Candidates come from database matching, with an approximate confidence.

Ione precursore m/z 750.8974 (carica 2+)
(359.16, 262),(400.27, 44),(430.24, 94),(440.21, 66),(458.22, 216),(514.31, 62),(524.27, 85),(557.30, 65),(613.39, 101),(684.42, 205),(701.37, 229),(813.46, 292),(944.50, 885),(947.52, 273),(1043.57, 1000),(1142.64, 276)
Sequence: TGAEVVMEAVNKPR (near certain)
PTMs: none
Chemical formula: C63H109N19O21S
Calculated monoisotopic mass: 1499.7766 Da
Mass error: +2.4 ppm
Backbone bonds with an ion: 8 of 13
Measured neutral mass: 1499.780 Da
Explained peaks:
- 1043.57: y9
- 944.50: y8
- 813.46: y7
- 1142.64: y10
- 359.16: b4
- 458.22: b5
- 684.42: y6
- 613.39: y5
- 440.21: b5-H2O
- 557.30: b6
- 514.31: y4
- 400.27: y3

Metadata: Sample organism: Arabidopsis thaliana. Experimental condition: strain: Col-0; time: 2.5 weeks growth; medium: soil, 16 hour photoperiod. The proteins were cleaved with trypsin. Acquisition instrument: Q Exactive.